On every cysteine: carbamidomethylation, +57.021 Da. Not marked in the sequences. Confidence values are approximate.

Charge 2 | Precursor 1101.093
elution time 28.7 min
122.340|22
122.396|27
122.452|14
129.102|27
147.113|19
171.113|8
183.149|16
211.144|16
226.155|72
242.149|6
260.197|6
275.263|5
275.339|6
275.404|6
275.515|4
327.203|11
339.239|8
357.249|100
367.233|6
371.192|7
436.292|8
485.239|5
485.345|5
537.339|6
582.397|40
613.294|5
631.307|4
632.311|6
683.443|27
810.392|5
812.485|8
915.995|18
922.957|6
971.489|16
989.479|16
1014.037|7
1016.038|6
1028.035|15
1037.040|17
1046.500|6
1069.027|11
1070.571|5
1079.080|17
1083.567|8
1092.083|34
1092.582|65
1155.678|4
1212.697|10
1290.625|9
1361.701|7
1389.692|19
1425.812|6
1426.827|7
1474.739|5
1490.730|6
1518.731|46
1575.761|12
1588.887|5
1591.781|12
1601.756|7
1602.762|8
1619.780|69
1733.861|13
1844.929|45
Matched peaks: y1-H2O (129.102) | y1 (147.113) | b2 (171.113) | internal PI-CO (183.149) | internal PI (211.144) | internal PK (226.155) | b3 (242.149) | y2 (260.197) | internal TPK (327.203) | y3-H2O (339.239) | y3 (357.249) | b4 (371.192) | internal PKPI (436.292) | b5 (485.239) | y4 (485.345) | y5 (582.397) | b6 (613.294) | y6 (683.443) | b15++ (810.392) | y7 (812.485) | y16++ (915.995) | b18++ (971.489) | b9 (989.479) | y18++ (1016.038) | b19++ (1028.035) | b10 (1046.500) | parent-H2O++ (1092.083) | parent-NH3++ (1092.582) | y10 (1155.678) | y11 (1212.697) | b12 (1290.625) | a13 (1361.701) | b13 (1389.692) | y13 (1425.812) | y13 isotope (1426.827) | a14 (1490.730) | b14 (1518.731) | y14 (1588.887) | a15 (1591.781) | b15-H2O (1601.756) | b15-NH3 (1602.762) | b15 (1619.780) | b17 (1844.929)
Peptide call: VAAENQYGRGPFVETPKPIK, 0.99
Mods: none
Formula: C100H157N27O29
Monoisotopic mass: 2200.1641 Da
Explained intensity: 80%
Protein: Titin (TTN, Q8WZ42)
Location: 18310-18329
Organism: Homo sapiens
Neutral mass: 2200.171 Da
Order not shown by the fragments: V1-A2, G8-R9, P11-F12

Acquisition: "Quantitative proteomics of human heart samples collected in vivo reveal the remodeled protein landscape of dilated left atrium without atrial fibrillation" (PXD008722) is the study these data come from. The origin of the sample is Homo sapiens. Sample details: material: right atrium biopsy; clinical group: mitral valve regurgitation; fraction: 7. The enzyme used for digestion was trypsin. Spectra were acquired by HCD fragmentation; the instrument was Q Exactive.